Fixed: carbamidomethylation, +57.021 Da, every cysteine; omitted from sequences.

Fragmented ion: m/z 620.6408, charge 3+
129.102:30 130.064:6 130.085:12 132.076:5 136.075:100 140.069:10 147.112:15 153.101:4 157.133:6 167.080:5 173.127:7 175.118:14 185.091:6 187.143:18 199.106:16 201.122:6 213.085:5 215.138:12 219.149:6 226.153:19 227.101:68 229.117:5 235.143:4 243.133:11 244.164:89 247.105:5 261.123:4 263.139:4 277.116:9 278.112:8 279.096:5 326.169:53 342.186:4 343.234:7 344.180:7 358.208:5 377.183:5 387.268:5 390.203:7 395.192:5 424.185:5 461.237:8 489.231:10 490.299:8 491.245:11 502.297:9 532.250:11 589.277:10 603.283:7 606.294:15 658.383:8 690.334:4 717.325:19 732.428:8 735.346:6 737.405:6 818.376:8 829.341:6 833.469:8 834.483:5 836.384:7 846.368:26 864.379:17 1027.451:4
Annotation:
y1 147.112
y2 244.164
y3 343.234
y4 490.299
y6 732.428
y7 833.469
b6 735.346
b7 864.379
b8 1027.451
y1-H2O 129.102
y1-NH3 130.085
y2-H2O 226.153
y6-NH3(2+) 358.208
b2-H2O 213.085
b4-H2O 532.250
b5-H2O 589.277
b6-H2O 717.325
b7-H2O 846.368
b7-NH3(2+) 424.185
a7 836.384
int TI-CO 187.143
int TI 215.138
int IE 243.133
int EF 277.116
int TIE-H2O 326.169
int RGQ 342.186
int TIE 344.180
int IEF 390.203
int TIEF 491.245
Y immonium 136.075
Matches:
#1 ETYRGQEYTIEFVPK - 0.99
Modified residues: none; Theoretical neutral mass: 1858.9101 Da; Cleavages seen: 8 of 14; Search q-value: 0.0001; From protein: Nitrogen regulatory protein PII (glnB, A0A0K2G9Q0); Protein positions: 44-58; Order taken from the database: E1-Q6, I10-E11

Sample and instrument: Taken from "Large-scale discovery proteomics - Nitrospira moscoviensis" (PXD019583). The specimen is from Nitrospira moscoviensis. Sample details: run type: fraction series; strain: M-1; genome: NZ_CP011801.1; material: cells; medium: NOB mineral salts medium with nitrite; setting: membrane bioreactor, steady state; extract: soluble protein fraction, high pH reversed-phase fractionated; fraction: high pH fraction 4. Cleaved with trypsin. MS used: Q Exactive.